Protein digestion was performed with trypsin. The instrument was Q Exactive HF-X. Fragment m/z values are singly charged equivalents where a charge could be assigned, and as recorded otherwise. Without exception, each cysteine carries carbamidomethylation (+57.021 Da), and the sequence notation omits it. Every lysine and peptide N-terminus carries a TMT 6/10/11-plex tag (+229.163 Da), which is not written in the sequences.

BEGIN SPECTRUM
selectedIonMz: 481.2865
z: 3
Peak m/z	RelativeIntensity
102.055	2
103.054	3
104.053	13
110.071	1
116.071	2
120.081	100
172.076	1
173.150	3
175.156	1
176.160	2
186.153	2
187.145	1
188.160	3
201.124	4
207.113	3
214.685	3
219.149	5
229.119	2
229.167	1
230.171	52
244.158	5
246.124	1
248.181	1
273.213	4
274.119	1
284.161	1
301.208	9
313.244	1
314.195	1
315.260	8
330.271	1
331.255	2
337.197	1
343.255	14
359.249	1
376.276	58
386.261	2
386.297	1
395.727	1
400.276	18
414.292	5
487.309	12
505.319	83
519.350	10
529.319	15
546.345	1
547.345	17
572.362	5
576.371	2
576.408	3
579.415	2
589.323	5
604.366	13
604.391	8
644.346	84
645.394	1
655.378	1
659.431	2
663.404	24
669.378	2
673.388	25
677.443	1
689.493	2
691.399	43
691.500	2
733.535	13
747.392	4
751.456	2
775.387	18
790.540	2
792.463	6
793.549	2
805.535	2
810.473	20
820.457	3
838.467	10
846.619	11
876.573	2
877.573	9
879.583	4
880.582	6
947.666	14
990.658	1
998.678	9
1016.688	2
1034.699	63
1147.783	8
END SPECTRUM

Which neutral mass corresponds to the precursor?
A neutral mass of 1440.838 Da follows from (m/z − 1.00728) × 3.

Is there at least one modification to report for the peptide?
Modifications to report: none.

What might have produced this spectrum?
IGFGSFVEK (fairly high) or LGFGSFVEK (very low)

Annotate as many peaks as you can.
Imm-F at 120.081, y2 at 505.319, y1 at 376.276, intact tag at 230.171, b5 at 691.399, b5-H2O at 673.388, a5 at 663.404, a6 at 810.473, b2 at 400.276, b3 at 547.345, b1 at 343.255, b4 at 604.366, y2-H2O at 487.309, b6 at 838.467, a3 at 519.350, a1 at 315.260, y3 at 604.391, y2-H2O^2+ at 244.158, int(VE-CO) at 201.124, b6-H2O at 820.457, y4 at 751.456, Imm-E at 102.055, int(VE) at 229.119, a4 at 576.371, y1-NH3 at 359.249

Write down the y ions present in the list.
y1, y2, y3 and y4.

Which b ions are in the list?
b1, b2, b3, b4, b5 and b6.

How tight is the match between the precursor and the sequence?
Calculation gives m/z 481.2867, hence an error of -0.4 ppm.

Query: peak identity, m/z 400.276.
m/z 400.276 is labelled b2, which refers to the first 2 residues (IG), charge 1+.